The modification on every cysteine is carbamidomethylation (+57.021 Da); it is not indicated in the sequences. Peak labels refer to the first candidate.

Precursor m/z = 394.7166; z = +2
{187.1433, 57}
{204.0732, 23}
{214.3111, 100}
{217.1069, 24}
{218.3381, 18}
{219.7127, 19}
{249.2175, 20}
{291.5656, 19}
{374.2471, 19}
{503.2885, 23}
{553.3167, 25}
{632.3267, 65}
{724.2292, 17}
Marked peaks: 374.2471: y3 | 503.2885: y4 | 632.3267: y5
Peptide call: GVEEARK (prob. 99%)
PTMs: none | Calculated mass: 787.4188 Da | Mass error: -0.2 ppm | Measured neutral mass: 787.419 Da | Order not fixed by the main ion series: G1-V2, A5-K7

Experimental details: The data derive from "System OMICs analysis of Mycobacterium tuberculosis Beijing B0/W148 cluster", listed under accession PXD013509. Sample organism: Mycobacterium tuberculosis. Cells grown statically in Middlebrook 7H9 with OADC, bead-beating lysis, SDS/DTT, 1D SDS-PAGE, in-gel trypsin digestion (fractionated or total load), C18 cleanup; nano-LC C18 with Q Exactive HF, data-dependent top-25 HCD. Proteins were cut into peptides with trypsin.